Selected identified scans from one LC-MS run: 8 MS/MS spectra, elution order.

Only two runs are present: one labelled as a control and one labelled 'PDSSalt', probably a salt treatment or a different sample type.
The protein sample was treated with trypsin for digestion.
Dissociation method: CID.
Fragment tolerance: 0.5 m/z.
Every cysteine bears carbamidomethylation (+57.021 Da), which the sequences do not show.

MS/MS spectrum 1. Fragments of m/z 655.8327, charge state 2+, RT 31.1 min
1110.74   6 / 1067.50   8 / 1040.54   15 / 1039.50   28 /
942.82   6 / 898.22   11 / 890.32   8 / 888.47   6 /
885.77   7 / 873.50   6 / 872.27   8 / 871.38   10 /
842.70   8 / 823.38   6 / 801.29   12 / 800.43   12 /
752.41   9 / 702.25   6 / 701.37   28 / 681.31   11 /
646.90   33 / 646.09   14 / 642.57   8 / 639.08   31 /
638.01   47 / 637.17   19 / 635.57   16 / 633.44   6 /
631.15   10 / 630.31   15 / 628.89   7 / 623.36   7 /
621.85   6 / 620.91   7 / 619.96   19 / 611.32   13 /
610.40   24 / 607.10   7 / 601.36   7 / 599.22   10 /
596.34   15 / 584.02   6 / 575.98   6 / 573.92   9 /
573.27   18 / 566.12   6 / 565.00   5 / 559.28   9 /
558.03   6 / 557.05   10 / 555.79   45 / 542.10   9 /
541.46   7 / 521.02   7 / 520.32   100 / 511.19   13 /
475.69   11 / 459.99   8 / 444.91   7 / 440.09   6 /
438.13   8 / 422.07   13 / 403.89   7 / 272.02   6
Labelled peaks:
559.28 → y5
630.31 → y6 +A
701.37 → y7 +A
800.43 → y8 +V
871.38 → y9 +A
1039.50 → y11 +PA
520.32 → y11++
555.79 → y12++ +A
272.02 → b3 +AEA
440.09 → b5 +PA
511.19 → b6 +A
610.40 → b7 +V
681.31 → b8 +A
752.41 → b9 +A
823.38 → b10 +A
1067.50 → b12 +DE
646.90 → precursor-H2O++
702.25 → y7 iso1
1040.54 → y11 iso1
Likeliest peptide: AEAPAAVAAADEPK
ID confidence: confident, 99%
Alternatives: none
Modified residues: none
Precursor error: -0.4 ppm
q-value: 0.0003
Order taken from the database: A1-E2, P4-A5, D11-E12, P13-K14

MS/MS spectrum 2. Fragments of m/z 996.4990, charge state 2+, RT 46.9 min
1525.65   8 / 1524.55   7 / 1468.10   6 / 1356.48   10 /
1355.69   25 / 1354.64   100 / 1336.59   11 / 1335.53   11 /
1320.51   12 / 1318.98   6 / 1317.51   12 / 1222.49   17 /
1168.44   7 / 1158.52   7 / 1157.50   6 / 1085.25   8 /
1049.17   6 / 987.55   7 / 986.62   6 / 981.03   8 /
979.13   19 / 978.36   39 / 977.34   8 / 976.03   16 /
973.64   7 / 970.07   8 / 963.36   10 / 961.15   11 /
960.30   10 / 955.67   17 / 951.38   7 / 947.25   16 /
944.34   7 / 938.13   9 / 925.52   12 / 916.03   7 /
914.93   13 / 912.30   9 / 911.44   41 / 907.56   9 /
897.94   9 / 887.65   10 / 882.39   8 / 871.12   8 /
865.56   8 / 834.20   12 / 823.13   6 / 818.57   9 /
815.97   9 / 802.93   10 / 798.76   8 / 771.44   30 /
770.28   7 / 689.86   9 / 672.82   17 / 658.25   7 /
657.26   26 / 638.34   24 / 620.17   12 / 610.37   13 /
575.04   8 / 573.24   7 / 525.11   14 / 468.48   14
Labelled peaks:
573.24 → y5
771.44 → y7 +PT
1354.64 → y13
1524.55 → y15 +GI
911.44 → y18++ +PAE
468.48 → b5
525.11 → b6 +G
638.34 → b7 +I
907.56 → b10 +PTA
657.26 → y6-NH3
882.39 → y8-NH3
1336.59 → y13-H2O
610.37 → a7
818.57 → b9-H2O or y16-H2O++
987.55 → precursor-H2O++
658.25 → y6-NH3 iso1
1355.69 → y13 iso1
1525.65 → y15 iso1
Likeliest peptide: GLPAEGIPTAGEQPTPAEEK
ID confidence: probable, 90%
Alternatives: none
Modified residues: none
Precursor error: -0.7 ppm
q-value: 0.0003
Order taken from the database: G1-L2, P3-E5, P8-A10, G11-Q13, P14-T15, P16-K20

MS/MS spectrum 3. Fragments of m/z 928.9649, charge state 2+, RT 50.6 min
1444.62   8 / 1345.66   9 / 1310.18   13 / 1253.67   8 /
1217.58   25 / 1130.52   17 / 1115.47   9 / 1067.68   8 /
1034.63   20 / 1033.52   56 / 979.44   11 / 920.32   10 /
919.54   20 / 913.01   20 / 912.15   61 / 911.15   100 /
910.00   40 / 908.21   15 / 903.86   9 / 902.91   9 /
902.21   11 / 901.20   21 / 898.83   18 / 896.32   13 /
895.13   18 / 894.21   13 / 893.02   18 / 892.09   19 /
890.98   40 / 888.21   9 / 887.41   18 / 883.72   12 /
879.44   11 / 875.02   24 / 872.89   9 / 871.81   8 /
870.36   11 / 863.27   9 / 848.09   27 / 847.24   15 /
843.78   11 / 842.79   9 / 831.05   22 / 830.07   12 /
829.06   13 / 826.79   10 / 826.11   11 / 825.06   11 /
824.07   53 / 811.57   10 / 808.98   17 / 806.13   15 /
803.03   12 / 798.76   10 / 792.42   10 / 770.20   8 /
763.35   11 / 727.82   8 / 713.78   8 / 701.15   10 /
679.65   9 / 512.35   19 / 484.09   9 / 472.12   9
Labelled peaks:
1033.52 → y10
1130.52 → y11 +P
1217.58 → y12 +S
1345.66 → y13 +Q
1444.62 → y14 +V
512.35 → b5
1253.67 → b12
713.78 → y14-H2O++
919.54 → b9-H2O
1034.63 → y10 iso1
Likeliest peptide: SPVEVQSPLDSNDAGTLK
ID confidence: probable, 90%
Alternatives: none
Modified residues: none
Precursor error: -0.6 ppm
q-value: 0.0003
Order taken from the database: S1-E4, L9-N12, D13-K18

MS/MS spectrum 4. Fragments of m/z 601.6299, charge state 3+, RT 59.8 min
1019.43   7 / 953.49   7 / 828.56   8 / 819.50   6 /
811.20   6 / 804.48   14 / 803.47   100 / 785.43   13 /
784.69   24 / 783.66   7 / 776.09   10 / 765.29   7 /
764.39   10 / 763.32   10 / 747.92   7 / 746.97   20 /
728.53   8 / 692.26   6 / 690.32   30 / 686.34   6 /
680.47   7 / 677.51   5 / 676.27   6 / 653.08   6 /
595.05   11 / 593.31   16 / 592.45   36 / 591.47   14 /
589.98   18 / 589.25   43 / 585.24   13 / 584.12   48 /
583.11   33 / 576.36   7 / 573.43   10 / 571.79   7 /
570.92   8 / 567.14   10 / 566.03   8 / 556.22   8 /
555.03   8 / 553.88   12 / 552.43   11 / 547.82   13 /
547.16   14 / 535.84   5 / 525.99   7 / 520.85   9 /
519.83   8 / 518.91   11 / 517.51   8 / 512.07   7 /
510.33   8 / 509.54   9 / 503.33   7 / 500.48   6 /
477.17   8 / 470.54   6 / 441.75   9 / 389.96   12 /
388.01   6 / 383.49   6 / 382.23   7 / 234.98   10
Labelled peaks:
234.98 → y2 +SE
692.26 → y7
763.32 → y8 +A
953.49 → b9
520.85 → b10++ +S
728.53 → b15++
828.56 → b17++ +LS
776.09 → b16-H2O++
Likeliest peptide: LQQQELAAASASADALSE
ID confidence: probable, 90%
Alternatives: none
Modified residues: none
Precursor error: -0.8 ppm
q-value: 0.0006
Order taken from the database: L1-A9, S12-A15

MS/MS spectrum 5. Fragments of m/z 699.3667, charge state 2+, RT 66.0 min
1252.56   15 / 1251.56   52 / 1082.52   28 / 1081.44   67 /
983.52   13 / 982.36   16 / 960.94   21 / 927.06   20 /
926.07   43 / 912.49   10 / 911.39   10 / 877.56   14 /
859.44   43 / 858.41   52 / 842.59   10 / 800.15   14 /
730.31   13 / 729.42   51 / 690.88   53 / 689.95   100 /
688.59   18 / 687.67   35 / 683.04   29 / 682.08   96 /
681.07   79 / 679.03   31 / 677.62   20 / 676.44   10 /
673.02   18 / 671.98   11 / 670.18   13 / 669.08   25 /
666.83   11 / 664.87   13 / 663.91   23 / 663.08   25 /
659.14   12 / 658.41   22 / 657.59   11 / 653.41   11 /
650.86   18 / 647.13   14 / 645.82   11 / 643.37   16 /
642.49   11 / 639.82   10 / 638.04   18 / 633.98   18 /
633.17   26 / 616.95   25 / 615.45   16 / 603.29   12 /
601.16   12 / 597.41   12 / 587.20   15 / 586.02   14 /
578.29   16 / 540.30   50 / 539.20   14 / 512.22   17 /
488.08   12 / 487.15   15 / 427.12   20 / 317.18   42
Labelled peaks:
317.18 → y3 +GLK
487.15 → y5 +AV
615.45 → y6 +Q
729.42 → y7 +N
858.41 → y8 +E
427.12 → b4
540.30 → b5 +I
911.39 → b8 +ENQ
982.36 → b9 +A
1081.44 → b10 +V
1251.56 → b12 +GL
512.22 → a5
689.95 → precursor-H2O++
730.31 → y7 iso1
983.52 → b9 iso1
1082.52 → b10 iso1
1252.56 → b12 iso1
Likeliest peptide: (-17.03)-QISDIENQAVGLK
ID confidence: confident, 99%
Alternatives: none
Modified residues: cyclisation to pyroglutamate on the N-terminus
Precursor error: -0.7 ppm
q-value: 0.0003
Order taken from the database: Q1-D4, G11-L12

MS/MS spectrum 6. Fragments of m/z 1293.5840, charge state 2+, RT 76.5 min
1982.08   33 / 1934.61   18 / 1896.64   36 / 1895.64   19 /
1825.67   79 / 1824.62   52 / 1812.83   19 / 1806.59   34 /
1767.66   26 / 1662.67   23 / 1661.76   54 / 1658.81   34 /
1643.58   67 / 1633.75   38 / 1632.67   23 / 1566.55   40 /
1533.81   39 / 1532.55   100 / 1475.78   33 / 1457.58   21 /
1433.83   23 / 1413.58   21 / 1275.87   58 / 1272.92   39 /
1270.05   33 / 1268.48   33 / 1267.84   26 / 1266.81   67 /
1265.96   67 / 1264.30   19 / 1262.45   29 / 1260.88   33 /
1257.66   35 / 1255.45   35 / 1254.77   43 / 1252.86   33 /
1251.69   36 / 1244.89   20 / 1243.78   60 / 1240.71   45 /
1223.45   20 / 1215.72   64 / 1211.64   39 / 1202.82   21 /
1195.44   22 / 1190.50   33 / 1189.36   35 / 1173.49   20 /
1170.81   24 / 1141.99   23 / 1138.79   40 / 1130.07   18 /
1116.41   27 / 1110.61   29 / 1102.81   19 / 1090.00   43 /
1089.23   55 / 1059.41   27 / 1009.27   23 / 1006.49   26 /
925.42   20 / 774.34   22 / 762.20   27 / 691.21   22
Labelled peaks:
774.34 → y6
1116.41 → y9 +NDL
1475.78 → y12 +PDF
1532.55 → y13 +G
1661.76 → y14 +E
1824.62 → y15 +Y
1895.64 → y16 +A
691.21 → b6
762.20 → b7 +A
925.42 → b8 +Y
1812.83 → b16
1457.58 → y12-H2O
1566.55 → b14-H2O
1662.67 → y14 iso1
Likeliest peptide: LGEDYIAYEGPDFNDLDENLQR
ID confidence: probable, 90%
Alternatives: none
Modified residues: none
Precursor error: -0.9 ppm
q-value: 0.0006
Order taken from the database: L1-I6, P11-F13, N14-L16, D17-R22

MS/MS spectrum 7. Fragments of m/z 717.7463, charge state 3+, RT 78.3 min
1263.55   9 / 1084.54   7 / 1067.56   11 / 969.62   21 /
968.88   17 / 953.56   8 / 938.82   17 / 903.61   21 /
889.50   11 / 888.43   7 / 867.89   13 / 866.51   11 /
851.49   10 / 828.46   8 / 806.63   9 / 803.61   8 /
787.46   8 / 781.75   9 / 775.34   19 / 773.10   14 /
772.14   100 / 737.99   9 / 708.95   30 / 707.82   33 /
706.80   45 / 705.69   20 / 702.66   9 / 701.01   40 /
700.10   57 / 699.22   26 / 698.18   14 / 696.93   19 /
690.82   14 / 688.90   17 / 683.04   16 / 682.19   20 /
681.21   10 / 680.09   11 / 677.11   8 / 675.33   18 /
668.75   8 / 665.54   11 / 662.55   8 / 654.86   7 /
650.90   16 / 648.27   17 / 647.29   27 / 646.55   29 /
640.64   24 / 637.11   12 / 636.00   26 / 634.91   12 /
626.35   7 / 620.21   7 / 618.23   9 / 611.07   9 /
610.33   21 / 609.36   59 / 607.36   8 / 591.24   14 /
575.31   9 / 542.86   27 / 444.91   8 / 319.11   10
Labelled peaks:
319.11 → y3 +TAK
647.29 → y7
775.34 → y8 +Q
888.43 → y9 +I
444.91 → y9++
1084.54 → y11 +PV
542.86 → y11++
607.36 → y12++ +E
650.90 → y13++ +S
772.14 → y15++ +EL
828.46 → y16++ +I
968.88 → y19++ +PLA
609.36 → b6
851.49 → b8 +EL
1067.56 → b10 +SE
1263.55 → b12 +PV
688.90 → b13++ +I
781.75 → b15++ +QG
866.51 → b17++ +GL
591.24 → b6-H2O
680.09 → b13-H2O++
610.33 → b6 iso1
Likeliest peptide: LTPLAIELSEPVIQGGLTTAK
ID confidence: confident, 99%
Alternatives: none
Modified residues: none
Precursor error: -1.3 ppm
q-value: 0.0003
Order taken from the database: L1-T2, P3-A5, E7-L8, P11-V12, G16-L17, T19-K21

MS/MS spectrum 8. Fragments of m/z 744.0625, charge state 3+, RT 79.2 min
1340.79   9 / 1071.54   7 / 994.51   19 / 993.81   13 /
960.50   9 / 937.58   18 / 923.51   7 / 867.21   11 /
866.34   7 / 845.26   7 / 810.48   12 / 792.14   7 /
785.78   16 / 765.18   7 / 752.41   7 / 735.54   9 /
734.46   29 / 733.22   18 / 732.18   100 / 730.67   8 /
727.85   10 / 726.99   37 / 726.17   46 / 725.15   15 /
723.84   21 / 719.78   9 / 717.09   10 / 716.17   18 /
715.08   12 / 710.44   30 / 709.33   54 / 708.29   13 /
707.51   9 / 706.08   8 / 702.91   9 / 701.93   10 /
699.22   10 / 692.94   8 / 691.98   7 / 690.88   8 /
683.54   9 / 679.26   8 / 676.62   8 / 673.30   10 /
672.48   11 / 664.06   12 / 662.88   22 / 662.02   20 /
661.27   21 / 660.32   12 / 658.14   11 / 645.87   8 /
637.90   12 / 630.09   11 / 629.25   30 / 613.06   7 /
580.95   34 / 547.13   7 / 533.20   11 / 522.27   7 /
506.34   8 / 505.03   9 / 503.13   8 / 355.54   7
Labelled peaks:
709.33 → y7
810.48 → y8 +T
785.78 → y15++
533.20 → b6
661.27 → b7 +Q
732.18 → b8 +A
1071.54 → b11 +PEL
660.32 → b13++ +FT
845.26 → b17++
937.58 → b19++ +LA
993.81 → b20++ +I
752.41 → b15-H2O++
710.44 → y7 iso1
733.22 → b8 iso1
Likeliest peptide: GFADAAQAPELFTTTPALAIPK
ID confidence: probable, 90%
Alternatives: none
Modified residues: none
Precursor error: -1.1 ppm
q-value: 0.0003
Order taken from the database: G1-A6, P9-L11, F12-T13, P16-A17, L18-A19, P21-K22